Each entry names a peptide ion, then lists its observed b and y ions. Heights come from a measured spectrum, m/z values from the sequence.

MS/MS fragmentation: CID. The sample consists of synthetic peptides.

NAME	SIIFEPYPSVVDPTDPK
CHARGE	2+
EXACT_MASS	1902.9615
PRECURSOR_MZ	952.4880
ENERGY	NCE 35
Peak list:
314.207:0.02(b3)  359.193:0.01(y3)  460.240:0.01(y4)  461.276:0.03(b4)
527.774:0.02(y10 2+)  557.293:0.09(y5)  590.318:0.16(b5)  609.306:0.01(y11 2+)
657.832:0.09(y12 2+)  672.320:0.08(y6)  687.371:0.01(b6)  722.354:0.04(y13 2+)
771.388:0.06(y7)  795.888:0.10(y14 2+)  850.435:0.11(b7)  852.430:0.06(y15 2+)
870.457:0.01(y8)  908.972:0.01(y16 2+)  957.489:0.01(y9)  1034.519:0.01(b9)
1054.542:0.23(y10)  1133.588:0.03(b10)  1217.605:0.03(y11)  1232.656:0.05(b11)
1314.658:1.00(y12)  1347.683:0.08(b12)  1443.700:0.10(y13)  1444.736:0.06(b13)
1545.784:0.01(b14)  1590.769:0.05(y14)  1660.810:0.11(b15)  1703.853:0.01(y15)
1757.863:0.01(b16)
END

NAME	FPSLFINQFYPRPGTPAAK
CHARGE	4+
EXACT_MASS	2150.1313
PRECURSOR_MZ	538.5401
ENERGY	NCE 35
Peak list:
218.150:0.01(y2)  244.147:0.01(y5 2+)  245.128:0.01(b2)  266.492:0.01(y8 3+)
272.658:0.01(y6 2+)  289.187:0.01(y3)  298.843:0.01(y9 3+)  321.184:0.01(y7 2+)
332.160:0.01(b3)  353.198:0.06(y10 3+)  386.240:0.01(y4)  399.235:0.01(y8 2+)
402.221:0.01(y11 3+)  444.907:0.06(y12 3+)  445.245:0.06(b4)  447.761:0.12(y9 2+)
482.921:0.04(y13 3+)  487.287:0.01(y5)  520.616:1.00(y14 3+)  544.309:0.01(y6)
569.639:0.01(y15 3+)  592.313:0.19(b5)  602.827:0.14(y11 2+)  607.333:0.02(y16 3+)
636.344:0.01(y17 3+)  641.362:0.01(y7)  666.857:0.02(y12 2+)  705.397:0.21(b6)
755.896:0.01(b12 2+)  780.420:0.01(y14 2+)  797.463:0.01(y8)  804.422:0.01(b13 2+)
819.440:0.07(b7)  853.954:0.01(y15 2+)  883.457:0.01(b15 2+)  894.516:0.01(y9)
910.496:0.01(y16 2+)  947.499:0.15(b8)  1057.579:0.01(y10)  1094.567:0.06(b9)
1257.630:0.01(b10)
END

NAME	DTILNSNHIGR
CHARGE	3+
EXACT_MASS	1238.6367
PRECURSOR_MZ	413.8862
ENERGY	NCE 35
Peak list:
173.116:0.01(y3 2+)  175.119:0.02(y1)  217.082:0.13(b2)  232.140:0.01(y2)
241.645:0.01(y4 2+)  298.667:0.01(y5 2+)  330.166:0.05(b3)  342.183:0.10(y6 2+)
345.224:0.01(y3)  399.204:0.26(y7 2+)  443.250:0.03(b4)  448.217:0.02(b8 2+)
455.746:1.00(y8 2+)  482.283:0.01(y4)  504.759:0.01(b9 2+)  512.288:0.63(y9 2+)
533.270:0.01(b10 2+)  557.293:0.01(b5)  562.812:0.01(y10 2+)  596.326:0.01(y5)
644.325:0.01(b6)  683.358:0.01(y6)  758.368:0.01(b7)  797.401:0.01(y7)
END

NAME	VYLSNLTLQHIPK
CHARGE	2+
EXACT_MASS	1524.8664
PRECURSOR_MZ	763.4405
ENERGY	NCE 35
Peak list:
244.166:0.19(y2)  263.139:0.08(b2)  357.250:0.10(y3)  368.229:0.01(y6 2+)
376.223:0.04(b3)  463.255:0.01(b4)  475.295:0.01(y8 2+)  494.309:0.11(y4)
532.317:0.08(y9 2+)  575.833:0.21(y10 2+)  577.298:0.05(b5)  585.319:0.06(b10 2+)
622.367:0.14(y5)  632.375:0.52(y11 2+)  641.861:0.02(b11 2+)  690.382:0.10(b6)
690.388:0.10(b12 2+)  713.906:0.20(y12 2+)  735.451:0.21(y6)  791.430:0.03(b7)
836.499:0.46(y7)  904.514:0.05(b8)  949.583:0.20(y8)  1032.572:0.08(b9)
1063.626:0.19(y9)  1150.658:0.34(y10)  1169.631:0.26(b10)  1263.742:0.14(y11)
1282.715:1.00(b11)  1379.768:0.01(b12)  1426.805:0.01(y12)
END

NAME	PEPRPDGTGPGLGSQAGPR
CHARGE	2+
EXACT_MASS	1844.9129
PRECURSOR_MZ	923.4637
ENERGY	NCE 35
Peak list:
324.155:0.01(b3)  329.193:0.01(y3)  400.230:0.01(y4)  470.254:0.01(y10 2+)
480.257:0.01(b4)  498.765:0.01(y11 2+)  528.289:0.01(y5)  531.254:0.01(b11 2+)
549.289:0.01(y12 2+)  577.309:0.01(b5)  577.799:0.01(y13 2+)  615.321:0.01(y6)
616.307:0.01(b13 2+)  635.313:0.01(y14 2+)  672.342:0.01(y7)  683.839:0.01(y15 2+)
692.336:0.23(b6)  723.852:0.01(b15 2+)  749.358:0.01(b7)  759.371:0.01(b16 2+)
761.890:0.01(y16 2+)  785.426:0.01(y8)  787.882:0.01(b17 2+)  810.416:1.00(y17 2+)
836.408:0.01(b18 2+)  842.448:0.01(y9)  850.405:0.01(b8)  874.937:0.01(y18 2+)
907.427:0.01(b9)  939.501:0.02(y10)  996.522:0.02(y11)  1004.480:0.01(b10)
1061.501:0.01(b11)  1097.570:0.01(y12)  1154.591:0.45(y13)  1231.607:0.01(b13)
1269.618:0.01(y14)  1318.639:0.01(b14)  1366.671:0.06(y15)  1446.697:0.01(b15)
1517.734:0.01(b16)  1574.756:0.01(b17)  1671.808:0.01(b18)
END

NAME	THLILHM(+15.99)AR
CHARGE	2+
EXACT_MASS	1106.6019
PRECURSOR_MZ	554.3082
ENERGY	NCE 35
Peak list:
175.119:0.10(y1)  233.145:0.01(b4 2+)  239.114:0.65(b2)  246.156:0.06(y2)
322.171:0.03(y5 2+)  352.198:0.86(b3)  358.216:0.01(b6 2+)  393.191:0.21(y3)
431.734:0.07(b7 2+)  435.255:0.15(y7 2+)  465.282:0.39(b4)  467.252:0.10(b8 2+)
503.784:0.30(y8 2+)  530.250:0.79(y4)  578.366:0.33(b5)  643.334:0.57(y5)
715.425:0.14(b6)  756.419:0.82(y6)  862.460:0.07(b7)  869.503:1.00(y7)
933.497:0.08(b8)  1006.561:0.03(y8)
END

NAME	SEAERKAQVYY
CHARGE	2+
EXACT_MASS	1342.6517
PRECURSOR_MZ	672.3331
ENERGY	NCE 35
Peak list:
217.082:0.17(b2)  287.135:0.01(b5 2+)  288.119:0.08(b3)  345.145:0.30(y2)
351.182:0.01(b6 2+)  386.205:0.01(y6 2+)  386.701:0.04(b7 2+)  417.162:0.07(b4)
444.213:0.07(y3)  450.730:0.09(b8 2+)  464.256:0.09(y7 2+)  500.265:0.49(b9 2+)
528.777:0.03(y8 2+)  564.296:0.67(y9 2+)  573.263:0.39(b5)  581.796:1.00(b10 2+)
628.817:0.02(y10 2+)  643.309:0.01(y5)  701.358:0.22(b6)  771.404:0.05(y6)
772.395:0.26(b7)  900.453:0.43(b8)  927.505:0.16(y7)  999.522:0.54(b9)
1056.547:0.02(y8)  1127.584:0.05(y9)  1162.585:0.02(b10)  1256.627:0.01(y10)
END

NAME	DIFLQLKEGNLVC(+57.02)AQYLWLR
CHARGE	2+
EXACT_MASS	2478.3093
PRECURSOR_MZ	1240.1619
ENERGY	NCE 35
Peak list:
376.187:0.09(b3)  474.282:0.20(y3)  489.271:0.10(b4)  587.366:0.11(y4)
617.329:0.11(b5)  636.353:0.02(b11 2+)  661.358:0.01(y10 2+)  718.379:0.01(y11 2+)
730.413:0.21(b6)  750.430:0.23(y5)  765.903:0.01(b13 2+)  801.421:0.03(b14 2+)
811.411:0.01(y13 2+)  858.508:0.04(b7)  865.451:0.02(b15 2+)  875.459:0.14(y14 2+)
878.488:0.18(y6)  932.001:0.20(y15 2+)  949.525:0.25(y7)  987.551:0.54(b8)
996.030:0.10(y16 2+)  1003.524:0.04(b17 2+)  1044.572:0.12(b9)  1096.564:0.03(b18 2+)
1109.556:1.00(y8)  1126.106:0.15(y18 2+)  1153.106:0.01(b19 2+)  1158.615:0.12(b10)
1208.625:0.70(y9)  1271.699:0.08(b11)  1321.708:0.28(y10)  1370.768:0.13(b12)
1435.751:0.20(y11)  1492.773:0.99(y12)  1530.798:0.04(b13)  1601.836:0.03(b14)
1621.816:0.88(y13)  1729.894:0.07(b15)  1749.911:0.47(y14)  1862.995:0.18(y15)
1892.958:0.04(b16)  1991.053:0.07(y16)
END

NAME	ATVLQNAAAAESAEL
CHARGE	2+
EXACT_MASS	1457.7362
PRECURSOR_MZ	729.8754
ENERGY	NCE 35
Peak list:
261.145:0.08(y2)  272.160:0.08(b3)  332.182:0.05(y3)  385.245:0.11(b4)
419.214:0.38(y4)  513.303:0.20(b5)  548.256:0.84(y5)  619.293:0.78(y6)
627.346:0.15(b6)  690.330:0.73(y7)  698.383:0.46(b7)  761.368:0.37(y8)
769.420:0.51(b8)  832.405:0.09(y9)  840.457:0.68(b9)  911.495:1.00(b10)
946.448:0.23(y10)  1040.537:0.98(b11)  1074.506:0.14(y11)  1127.569:0.10(b12)
1187.590:0.14(y12)  1198.606:0.26(b13)  1327.649:0.06(b14)
END

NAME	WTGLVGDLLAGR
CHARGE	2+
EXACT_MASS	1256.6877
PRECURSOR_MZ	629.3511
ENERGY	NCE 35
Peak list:
175.119:0.01(y1)  232.140:0.07(y2)  288.134:0.11(b2)  303.178:0.15(y3)
322.690:0.01(y6 2+)  345.156:0.06(b3)  351.201:0.01(y7 2+)  400.735:0.01(y8 2+)
416.262:0.12(y4)  457.277:0.01(y9 2+)  458.240:0.17(b4)  485.788:0.01(y10 2+)
529.346:0.21(y5)  536.311:0.02(y11 2+)  557.308:0.32(b5)  614.330:0.04(b6)
644.373:0.09(y6)  701.394:1.00(y7)  729.357:0.04(b7)  800.462:0.65(y8)
842.441:0.04(b8)  913.547:0.06(y9)  955.525:0.08(b9)  970.568:0.56(y10)
1026.562:0.06(b10)  1071.616:0.05(y11)  1083.583:0.01(b11)
END

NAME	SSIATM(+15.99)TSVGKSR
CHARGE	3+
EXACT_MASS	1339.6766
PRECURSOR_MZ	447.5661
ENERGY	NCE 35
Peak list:
131.579:0.01(y2 2+)  175.071:0.08(b2)  175.119:0.08(y1)  195.627:0.01(y3 2+)
224.137:0.01(y4 2+)  262.151:0.01(y2)  273.672:0.01(y5 2+)  288.155:0.05(b3)
317.188:0.01(y6 2+)  359.193:0.05(b4)  367.711:0.02(y7 2+)  441.229:0.04(y8 2+)
447.267:0.01(y4)  460.240:0.01(b5)  491.753:0.21(y9 2+)  527.271:1.00(y10 2+)
540.274:0.01(b11 2+)  546.336:0.01(y5)  583.790:0.72(b12 2+)  583.814:0.72(y11 2+)
607.276:0.01(b6)  627.330:0.02(y12 2+)  633.368:0.01(y6)  708.323:0.01(b7)
734.416:0.01(y7)  795.355:0.01(b8)  881.451:0.01(y8)  894.424:0.01(b9)
982.499:0.01(y9)
END

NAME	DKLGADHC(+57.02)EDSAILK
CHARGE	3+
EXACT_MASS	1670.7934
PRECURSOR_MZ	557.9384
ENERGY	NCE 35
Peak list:
179.110:0.01(b3 2+)  187.144:0.01(y3 2+)  207.621:0.01(b4 2+)  243.140:0.01(b5 2+)
244.129:0.05(b2)  260.197:0.03(y2)  266.179:0.01(y5 2+)  357.213:0.07(b3)
369.182:0.02(b7 2+)  373.281:0.01(y3)  388.213:0.01(y7 2+)  414.235:0.01(b4)
444.318:0.01(y4)  449.198:0.02(b8 2+)  468.229:0.08(y8 2+)  485.272:0.01(b5)
513.719:0.11(b9 2+)  531.350:0.06(y5)  536.758:0.08(y9 2+)  571.233:0.03(b10 2+)
594.272:0.03(y10 2+)  600.299:0.03(b6)  614.749:0.01(b11 2+)  629.790:0.03(y11 2+)
646.377:0.03(y6)  650.267:0.06(b12 2+)  658.301:0.67(y12 2+)  706.809:0.10(b13 2+)
714.843:1.00(y13 2+)  737.358:0.03(b7)  763.351:0.05(b14 2+)  775.420:0.05(y7)
778.891:0.01(y14 2+)  897.388:0.01(b8)  935.450:0.05(y8)  1026.431:0.01(b9)
1072.509:0.01(y9)  1141.458:0.01(b10)  1187.536:0.01(y10)  1228.490:0.01(b11)
1299.527:0.01(b12)  1315.595:0.01(y12)  1412.611:0.01(b13)
END

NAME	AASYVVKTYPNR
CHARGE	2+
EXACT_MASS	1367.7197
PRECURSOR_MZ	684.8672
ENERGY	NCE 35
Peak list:
230.114:0.03(b3)  289.162:0.03(y2)  360.208:0.01(b7 2+)  386.215:0.25(y3)
389.714:0.04(y6 2+)  393.177:0.09(b4)  439.248:0.03(y7 2+)  488.782:0.09(y8 2+)
492.245:0.25(b5)  492.263:0.25(b9 2+)  549.278:0.46(y4)  570.314:0.15(y9 2+)
591.314:0.15(b6)  613.830:0.41(y10 2+)  649.349:0.11(y11 2+)  650.326:1.00(y5)
719.409:0.04(b7)  778.421:0.83(y6)  820.456:0.21(b8)  877.489:0.89(y7)
976.557:0.26(y8)  983.520:0.09(b9)  1080.572:0.01(b10)  1139.621:0.04(y9)
1194.615:0.02(b11)  1226.653:0.03(y10)  1297.690:0.01(y11)
END